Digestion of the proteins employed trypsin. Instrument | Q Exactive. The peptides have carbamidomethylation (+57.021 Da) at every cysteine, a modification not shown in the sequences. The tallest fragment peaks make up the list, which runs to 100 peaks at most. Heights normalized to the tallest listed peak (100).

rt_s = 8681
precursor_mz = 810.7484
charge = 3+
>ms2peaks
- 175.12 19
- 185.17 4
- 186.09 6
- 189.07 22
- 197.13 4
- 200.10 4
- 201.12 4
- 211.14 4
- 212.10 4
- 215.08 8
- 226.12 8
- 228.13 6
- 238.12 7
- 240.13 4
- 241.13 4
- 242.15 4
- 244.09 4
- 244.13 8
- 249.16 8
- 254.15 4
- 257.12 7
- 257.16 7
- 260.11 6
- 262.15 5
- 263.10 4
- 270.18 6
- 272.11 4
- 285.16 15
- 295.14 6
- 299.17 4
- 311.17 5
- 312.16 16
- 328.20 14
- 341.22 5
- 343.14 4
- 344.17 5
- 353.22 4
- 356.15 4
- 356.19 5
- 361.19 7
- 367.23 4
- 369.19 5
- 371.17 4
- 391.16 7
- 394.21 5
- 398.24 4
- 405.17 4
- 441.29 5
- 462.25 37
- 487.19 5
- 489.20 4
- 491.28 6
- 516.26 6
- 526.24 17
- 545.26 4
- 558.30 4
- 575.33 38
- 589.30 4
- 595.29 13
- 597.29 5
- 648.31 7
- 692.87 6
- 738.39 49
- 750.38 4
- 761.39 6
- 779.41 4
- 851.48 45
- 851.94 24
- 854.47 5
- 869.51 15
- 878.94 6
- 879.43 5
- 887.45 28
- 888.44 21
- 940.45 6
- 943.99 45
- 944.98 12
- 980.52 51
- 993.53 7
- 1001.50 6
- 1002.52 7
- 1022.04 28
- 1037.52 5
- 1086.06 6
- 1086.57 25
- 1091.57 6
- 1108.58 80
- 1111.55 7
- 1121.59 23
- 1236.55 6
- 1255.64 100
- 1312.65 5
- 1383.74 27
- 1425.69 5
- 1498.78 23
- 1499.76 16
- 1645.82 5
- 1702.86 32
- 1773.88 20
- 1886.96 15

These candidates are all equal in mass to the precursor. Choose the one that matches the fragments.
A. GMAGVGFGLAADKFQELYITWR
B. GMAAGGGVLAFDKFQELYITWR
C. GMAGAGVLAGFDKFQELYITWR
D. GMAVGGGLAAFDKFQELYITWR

Pick C, GMAGAGVLAGFDKFQELYITWR.

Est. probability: 0.99
Peak labels: 175.12 is y1; 186.09 is GAG internal; 189.07 is b2; 200.10 is AGA internal; 228.13 is AGV internal; 242.15 is LAG internal; 244.13 is DK internal; 257.12 is AGAG internal; 260.11 is b3; 263.10 is FD internal; 270.18 is GVL internal; 285.16 is GAGV internal; 341.22 is AGVL internal; 344.17 is y2-NH3; 361.19 is y2; 391.16 is AGFD internal; 462.25 is y3; 491.28 is LYIT internal; 526.24 is b7-H2O; 558.30 is y4-NH3; 575.33 is y4; 738.39 is y5; 851.48 is y6; 851.94 is y13++; 878.94 is y14-NH3++; 887.45 is y14++; 943.99 is y15++; 980.52 is y7; 993.53 is y16++; 1022.04 is y17++; 1086.06 is y19++; 1091.57 is y8-NH3; 1108.58 is y8; 1121.59 is y20++; 1255.64 is y9; 1383.74 is y10; 1498.78 is y11; 1645.82 is y12; 1702.86 is y13; 1773.88 is y14; 1886.96 is y15